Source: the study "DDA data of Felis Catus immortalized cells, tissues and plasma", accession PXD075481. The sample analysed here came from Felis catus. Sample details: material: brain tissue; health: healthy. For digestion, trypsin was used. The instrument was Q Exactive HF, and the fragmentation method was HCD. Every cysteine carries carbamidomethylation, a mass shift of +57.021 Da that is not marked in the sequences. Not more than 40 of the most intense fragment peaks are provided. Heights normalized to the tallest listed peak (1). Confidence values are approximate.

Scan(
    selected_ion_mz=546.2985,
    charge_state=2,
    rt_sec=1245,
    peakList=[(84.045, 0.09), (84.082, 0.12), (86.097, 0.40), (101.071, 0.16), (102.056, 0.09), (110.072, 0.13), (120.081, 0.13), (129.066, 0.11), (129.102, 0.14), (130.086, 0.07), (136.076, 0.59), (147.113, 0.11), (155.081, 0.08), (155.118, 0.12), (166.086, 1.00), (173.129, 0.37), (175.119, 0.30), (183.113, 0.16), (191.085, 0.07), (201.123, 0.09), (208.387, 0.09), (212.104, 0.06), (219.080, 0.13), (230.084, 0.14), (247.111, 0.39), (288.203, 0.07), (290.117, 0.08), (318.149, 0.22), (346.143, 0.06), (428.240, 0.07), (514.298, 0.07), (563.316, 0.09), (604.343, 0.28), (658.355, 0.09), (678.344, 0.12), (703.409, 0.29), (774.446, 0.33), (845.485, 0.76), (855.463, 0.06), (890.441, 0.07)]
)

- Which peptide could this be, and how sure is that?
  VM(ox)AAVSTQLR
Certainty: 99%

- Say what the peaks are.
  y1 at 175.119, y2 at 288.203, y5 at 604.343, y6 at 703.409, y7 at 774.446, y8 at 845.485, b2 at 247.111, b3 at 318.149, b2-CH4SO at 183.113, precursor-CH4SO++ at 514.298, internal M(ox)AA at 290.117, Imm-Q-NH3 at 84.045, Imm-L/I at 86.097, Imm-Q at 101.071

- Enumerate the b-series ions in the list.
  b2 and b3.